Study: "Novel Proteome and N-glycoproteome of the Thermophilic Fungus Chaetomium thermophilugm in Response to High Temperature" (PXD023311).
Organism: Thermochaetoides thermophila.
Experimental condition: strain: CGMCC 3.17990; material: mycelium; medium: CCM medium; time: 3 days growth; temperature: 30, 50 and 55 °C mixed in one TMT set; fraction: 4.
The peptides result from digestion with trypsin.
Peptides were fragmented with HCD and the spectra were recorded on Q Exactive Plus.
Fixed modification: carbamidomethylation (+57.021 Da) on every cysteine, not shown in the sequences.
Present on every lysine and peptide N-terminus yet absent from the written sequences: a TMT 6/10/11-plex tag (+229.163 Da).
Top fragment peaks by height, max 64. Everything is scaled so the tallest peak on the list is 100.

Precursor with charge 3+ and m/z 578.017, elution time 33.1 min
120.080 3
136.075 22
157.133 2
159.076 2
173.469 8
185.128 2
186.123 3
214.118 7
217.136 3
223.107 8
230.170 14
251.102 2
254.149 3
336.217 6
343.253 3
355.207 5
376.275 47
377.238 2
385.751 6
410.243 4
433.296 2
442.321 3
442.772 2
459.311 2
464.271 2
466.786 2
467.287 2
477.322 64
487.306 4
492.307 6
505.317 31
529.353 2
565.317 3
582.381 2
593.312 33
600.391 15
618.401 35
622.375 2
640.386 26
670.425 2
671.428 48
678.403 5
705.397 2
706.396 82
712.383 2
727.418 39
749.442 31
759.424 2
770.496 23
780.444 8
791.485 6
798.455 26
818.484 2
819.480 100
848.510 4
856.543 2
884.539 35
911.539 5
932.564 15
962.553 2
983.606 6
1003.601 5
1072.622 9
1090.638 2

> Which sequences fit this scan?
* LVSAAVNVMLEK - very strong, 99%

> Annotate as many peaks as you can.
671.428 b5
376.275 y1
618.401 y3
884.539 b7
505.317 y2
749.442 y4
770.496 b6
600.391 b4
230.170 cleaved tag
983.606 b8
487.306 y2-18
848.510 y5
442.321 b2
343.253 b1
962.553 y6
529.353 b3
582.381 b4-18
856.543 a7
Probably mixed in: FSELLLASYTK, 3+, precursor 577.34. Ions: b2 464.271, y2 477.322, b3 593.312, y3 640.386, b4 706.396, y4 727.418, y5 798.455, b5 819.480, y6 911.539, b6 932.564, b7 1003.601, b8 1090.638